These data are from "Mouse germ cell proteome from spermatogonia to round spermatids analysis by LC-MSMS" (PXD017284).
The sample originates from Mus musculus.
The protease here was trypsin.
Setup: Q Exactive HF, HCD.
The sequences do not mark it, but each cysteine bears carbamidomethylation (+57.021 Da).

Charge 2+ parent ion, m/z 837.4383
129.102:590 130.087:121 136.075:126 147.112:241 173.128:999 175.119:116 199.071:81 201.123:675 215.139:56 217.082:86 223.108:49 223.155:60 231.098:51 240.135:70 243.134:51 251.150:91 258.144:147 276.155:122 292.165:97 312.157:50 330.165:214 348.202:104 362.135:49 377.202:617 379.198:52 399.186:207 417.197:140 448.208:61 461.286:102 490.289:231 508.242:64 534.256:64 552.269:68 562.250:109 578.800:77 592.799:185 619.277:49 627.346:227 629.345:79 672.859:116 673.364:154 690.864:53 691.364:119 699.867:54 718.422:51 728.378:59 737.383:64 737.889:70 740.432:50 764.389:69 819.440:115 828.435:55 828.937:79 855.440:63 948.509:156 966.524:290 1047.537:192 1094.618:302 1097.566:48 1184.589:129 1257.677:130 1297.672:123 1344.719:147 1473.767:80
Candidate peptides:
  SLESYKEPLHITEK, probability 98%
Mods: none | Elemental formula: C75H120N18O25 | Theoretical neutral mass: 1672.8672 Da | Precursor mass error: -3.1 ppm | Backbone bonds with an ion: 11 of 13 | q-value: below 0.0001 | Organism: Mus musculus | Observed mass: 1672.862 Da | Order taken from the database: S1-L2, E7-P8
Peak identities:
129.102 590 y1-H2O
130.087 121 y1-NH3
136.075 126 immonium Y
147.112 241 y1
173.128 999 a2
175.119 116 ?
199.071 81 int. ES-H2O
201.123 675 b2
215.139 56 int. IT
217.082 86 int. ES
223.108 49 ?
223.155 60 int. LH-CO
231.098 51 int. TE
240.135 70 ?
243.134 51 int. LE
251.150 91 int. LH
258.144 147 y2-H2O
276.155 122 y2
292.165 97 int. YK
312.157 50 b3-H2O
330.165 214 b3
348.202 104 int. PLH
362.135 49 ?
377.202 617 y3
379.198 52 int. SYK
399.186 207 b4-H2O
417.197 140 b4
448.208 61 ?
461.286 102 int. PLHI
490.289 231 y4
508.242 64 int. ESYK
534.256 64 ?
552.269 68 ?
562.250 109 b5-H2O
578.800 77 ?
592.799 185 b10++
619.277 49 ?
627.346 227 y5
629.345 79 y10++
672.859 116 y11++
673.364 154 y11++ isotope
690.864 53 b12-H2O++
691.364 119 ?
699.867 54 b12++
718.422 51 ?
728.378 59 y12-H2O++
737.383 64 y12++
737.889 70 y12++ isotope
740.432 50 y6
764.389 69 b13++
819.440 115 ?
828.435 55 p-H2O++
828.937 79 p-H2O++ isotope
855.440 63 ?
948.509 156 y8-H2O
966.524 290 y8
1047.537 192 b9
1094.618 302 y9
1097.566 48 ?
1184.589 129 b10
1257.677 130 y10
1297.672 123 b11
1344.719 147 y11
1473.767 80 y12